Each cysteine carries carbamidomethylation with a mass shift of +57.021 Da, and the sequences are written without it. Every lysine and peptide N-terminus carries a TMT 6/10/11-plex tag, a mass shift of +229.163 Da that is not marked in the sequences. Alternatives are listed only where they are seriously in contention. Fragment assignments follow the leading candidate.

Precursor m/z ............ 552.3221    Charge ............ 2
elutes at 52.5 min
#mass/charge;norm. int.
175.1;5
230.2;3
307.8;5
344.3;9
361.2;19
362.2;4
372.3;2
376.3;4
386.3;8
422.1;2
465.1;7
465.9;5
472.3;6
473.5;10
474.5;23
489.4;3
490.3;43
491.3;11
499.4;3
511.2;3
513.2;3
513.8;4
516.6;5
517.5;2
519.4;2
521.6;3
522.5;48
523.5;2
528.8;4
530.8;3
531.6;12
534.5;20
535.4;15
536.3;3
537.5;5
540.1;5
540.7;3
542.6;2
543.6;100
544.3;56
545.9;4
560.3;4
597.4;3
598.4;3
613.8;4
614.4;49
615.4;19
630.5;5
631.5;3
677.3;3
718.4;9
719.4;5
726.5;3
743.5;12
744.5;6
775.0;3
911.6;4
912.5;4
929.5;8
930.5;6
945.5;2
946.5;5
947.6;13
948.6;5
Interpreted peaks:
- 175.1: y(1)
- 344.3: y(3)-17
- 361.2: y(3)
- 362.2: y(3) M+1
- 386.3: b(1)
- 472.3: y(4)-18
- 490.3: y(4)
- 491.3: y(4) M+1
- 499.4: b(2)
- 543.6: precursor-18(2+)
- 597.4: b(3)-17
- 614.4: b(3)
- 615.4: b(3) M+1
- 718.4: y(6)
- 719.4: y(6) M+1
- 726.5: b(4)-17
- 743.5: b(4)
- 744.5: b(4) M+1
- 911.6: b(6)-18
- 912.5: b(6)-17
- 929.5: b(6)
Candidate peptides:
1. RLDEVSR | 99%
Mods: only the fixed ones
Formula: C43[13C]4H83N14[15N]O15
Monoisotopic mass: 1102.6298 Da
Precursor error: -0.1 ppm
Explained intensity: 50%
Protein: Ribosome-binding protein 1 (RRBP1, Q9P2E9)
Organism: Homo sapiens

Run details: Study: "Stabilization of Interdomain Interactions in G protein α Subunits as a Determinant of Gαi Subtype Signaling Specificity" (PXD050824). The sample was obtained from Homo sapiens. Proximity-labeling proteomics compared the interaction partners of the closely related G protein subunits Gαi1 and Gαi2 to explain why Gαi1 engages targets such as PDZ-RhoGEF more strongly. Labeled proteins were digested on bead, multiplexed with TMT 11-plex and fractionated, so each run mixes all conditions. Digestion protease: trypsin. Recorded with CID fragmentation (instrument: Orbitrap Fusion). Low-resolution MS/MS; allow 0.5 m/z on fragment masses.